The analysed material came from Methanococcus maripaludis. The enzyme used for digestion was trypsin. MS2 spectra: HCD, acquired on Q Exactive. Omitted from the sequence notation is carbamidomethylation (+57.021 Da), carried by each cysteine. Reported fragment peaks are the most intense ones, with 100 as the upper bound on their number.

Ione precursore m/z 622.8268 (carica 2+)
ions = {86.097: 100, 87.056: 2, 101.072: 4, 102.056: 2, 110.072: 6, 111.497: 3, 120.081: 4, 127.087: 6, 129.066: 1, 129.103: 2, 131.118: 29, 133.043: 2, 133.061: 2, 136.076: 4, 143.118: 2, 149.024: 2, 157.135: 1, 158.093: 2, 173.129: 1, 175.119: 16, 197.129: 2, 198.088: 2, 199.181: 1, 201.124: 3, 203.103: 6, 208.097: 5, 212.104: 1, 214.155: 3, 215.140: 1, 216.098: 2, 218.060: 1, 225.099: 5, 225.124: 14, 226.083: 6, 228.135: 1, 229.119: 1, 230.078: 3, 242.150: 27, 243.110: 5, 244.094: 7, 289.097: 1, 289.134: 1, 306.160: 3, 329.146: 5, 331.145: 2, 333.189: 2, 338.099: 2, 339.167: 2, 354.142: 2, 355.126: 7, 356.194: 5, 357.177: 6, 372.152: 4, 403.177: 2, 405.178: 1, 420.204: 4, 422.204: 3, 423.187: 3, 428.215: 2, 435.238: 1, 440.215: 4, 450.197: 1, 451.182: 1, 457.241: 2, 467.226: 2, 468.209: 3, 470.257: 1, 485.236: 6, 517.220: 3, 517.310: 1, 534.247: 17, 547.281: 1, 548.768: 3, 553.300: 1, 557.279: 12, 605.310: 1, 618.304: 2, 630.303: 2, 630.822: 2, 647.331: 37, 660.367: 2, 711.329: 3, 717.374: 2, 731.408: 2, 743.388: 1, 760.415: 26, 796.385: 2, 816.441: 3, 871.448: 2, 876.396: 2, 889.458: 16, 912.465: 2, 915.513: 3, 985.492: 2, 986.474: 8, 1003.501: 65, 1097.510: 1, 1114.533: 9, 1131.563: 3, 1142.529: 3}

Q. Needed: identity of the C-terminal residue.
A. R = arginine.

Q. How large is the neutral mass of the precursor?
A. With 1.00728 as the proton mass, (m/z − 1.00728) × 2 = 1243.639 Da.

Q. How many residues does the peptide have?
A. Peptide length = 10 residues.

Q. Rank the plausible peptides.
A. IQNEILNNMR - 0.99

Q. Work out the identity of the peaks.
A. y1 at 175.119; y2 at 306.160; y3 at 420.204; y4 at 534.247; y5 at 647.331; y6 at 760.415; y7 at 889.458; y8 at 1003.501; y9 at 1131.563; b2 at 242.150; b3 at 356.194; b4 at 485.236; y1-17 at 158.093; y2-17 at 289.134; y3-17 at 403.177; y4-17 at 517.220; y5-17 at 630.303; y6-17 at 743.388; y7-18 at 871.448; y8-18 at 985.492; y8-17 at 986.474; y9-17 at 1114.533; y9-18^2 at 557.279; b2-17 at 225.124; b3-17 at 339.167; b4-18 at 467.226; b4-17 at 468.209; a2 at 214.155; a4 at 457.241; int(NE-28) at 216.098; int(NE-18) at 226.083; int(LN) at 228.135; int(QN) at 243.110; int(NE) at 244.094; int(QNE-18) at 354.142; int(NEI) at 357.177; int(QNE) at 372.152; L/I immonium at 86.097; N immonium at 87.056; Q immonium at 101.072; E immonium at 102.056

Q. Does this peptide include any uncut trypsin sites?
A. No, none.

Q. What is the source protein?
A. 16S rRNA aminocarboxypropyltransferase (HNP94_001875, A0A2L1CAG6), residues 160 to 169 (shared; other genes: 3).

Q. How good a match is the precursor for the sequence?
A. Since the calculated m/z is 622.8244, the error works out to +3.8 ppm.